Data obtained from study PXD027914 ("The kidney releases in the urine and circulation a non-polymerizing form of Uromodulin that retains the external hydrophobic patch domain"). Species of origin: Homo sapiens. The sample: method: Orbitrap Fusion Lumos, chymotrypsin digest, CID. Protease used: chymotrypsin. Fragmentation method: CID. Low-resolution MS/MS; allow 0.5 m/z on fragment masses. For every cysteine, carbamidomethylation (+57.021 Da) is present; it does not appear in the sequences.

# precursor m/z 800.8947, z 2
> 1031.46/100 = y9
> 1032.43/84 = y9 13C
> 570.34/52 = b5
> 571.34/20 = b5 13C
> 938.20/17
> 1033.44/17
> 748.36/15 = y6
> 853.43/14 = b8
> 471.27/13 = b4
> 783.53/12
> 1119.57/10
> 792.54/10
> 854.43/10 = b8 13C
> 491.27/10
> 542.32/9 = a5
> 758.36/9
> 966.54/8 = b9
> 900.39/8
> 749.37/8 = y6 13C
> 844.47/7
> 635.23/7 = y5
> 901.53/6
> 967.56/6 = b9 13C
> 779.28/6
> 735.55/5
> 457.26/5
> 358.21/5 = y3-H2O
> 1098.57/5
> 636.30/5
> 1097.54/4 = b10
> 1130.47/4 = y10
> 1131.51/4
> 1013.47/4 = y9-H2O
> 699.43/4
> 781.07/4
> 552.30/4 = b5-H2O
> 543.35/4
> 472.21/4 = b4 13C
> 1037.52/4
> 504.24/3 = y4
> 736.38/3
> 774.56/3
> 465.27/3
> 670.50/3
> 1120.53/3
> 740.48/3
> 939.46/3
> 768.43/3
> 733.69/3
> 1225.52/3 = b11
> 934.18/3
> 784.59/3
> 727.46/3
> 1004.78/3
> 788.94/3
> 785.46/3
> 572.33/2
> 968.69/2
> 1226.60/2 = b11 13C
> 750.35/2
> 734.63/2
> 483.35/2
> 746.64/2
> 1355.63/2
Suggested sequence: VIEEVPGELMQEDL (confidence 99%)
PTMs: none; Chemical formula: C69H113N15O26S; Calculated monoisotopic mass: 1599.7702 Da; Backbone bonds with an ion: 6 of 13; Precursor neutral mass: 1599.775 Da; Stretches of unproven order: V1-E4, P6-E8, E12-L14